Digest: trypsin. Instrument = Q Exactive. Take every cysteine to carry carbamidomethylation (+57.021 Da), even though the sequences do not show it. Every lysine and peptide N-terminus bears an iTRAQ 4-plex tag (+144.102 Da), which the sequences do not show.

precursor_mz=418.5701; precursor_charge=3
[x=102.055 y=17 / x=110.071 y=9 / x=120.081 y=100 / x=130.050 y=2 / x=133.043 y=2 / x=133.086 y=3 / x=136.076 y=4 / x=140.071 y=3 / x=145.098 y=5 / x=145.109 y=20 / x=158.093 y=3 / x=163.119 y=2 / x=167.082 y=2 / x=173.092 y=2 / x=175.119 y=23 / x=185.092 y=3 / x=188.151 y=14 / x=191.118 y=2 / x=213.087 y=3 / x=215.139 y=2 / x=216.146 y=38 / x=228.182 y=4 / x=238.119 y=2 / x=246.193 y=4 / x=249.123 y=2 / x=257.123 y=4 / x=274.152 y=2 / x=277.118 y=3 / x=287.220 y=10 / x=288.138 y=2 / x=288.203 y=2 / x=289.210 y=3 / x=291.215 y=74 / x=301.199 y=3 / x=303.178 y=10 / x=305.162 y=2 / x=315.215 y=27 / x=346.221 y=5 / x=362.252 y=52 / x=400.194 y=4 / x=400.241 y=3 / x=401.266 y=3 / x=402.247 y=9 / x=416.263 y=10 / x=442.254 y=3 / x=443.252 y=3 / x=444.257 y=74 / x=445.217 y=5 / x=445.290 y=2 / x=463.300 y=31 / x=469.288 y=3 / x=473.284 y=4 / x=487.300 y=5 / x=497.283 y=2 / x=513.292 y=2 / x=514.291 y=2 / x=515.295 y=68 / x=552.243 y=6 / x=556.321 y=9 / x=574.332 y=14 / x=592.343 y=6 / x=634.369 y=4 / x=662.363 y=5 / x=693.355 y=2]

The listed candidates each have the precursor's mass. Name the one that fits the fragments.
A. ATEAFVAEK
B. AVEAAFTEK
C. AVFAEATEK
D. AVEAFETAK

Selected: D, AVEAFETAK.

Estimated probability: 99%
Fragment matches: {"imm. E": 102.055, "imm. F": 120.081, "internal TA-CO": 145.098, "intact tag": 145.109, "internal TA": 173.092, "a1": 188.151, "b1": 216.146, "internal FE-CO": 249.123, "internal FE": 277.118, "a2": 287.220, "y1": 291.215, "b2": 315.215, "y2": 362.252, "a3": 416.263, "b3": 444.257, "y3-H2O": 445.290, "y3": 463.300, "a4": 487.300, "b4-H2O": 497.283, "b4": 515.295, "y4-H2O": 574.332, "y4": 592.343, "a5": 634.369, "b5": 662.363}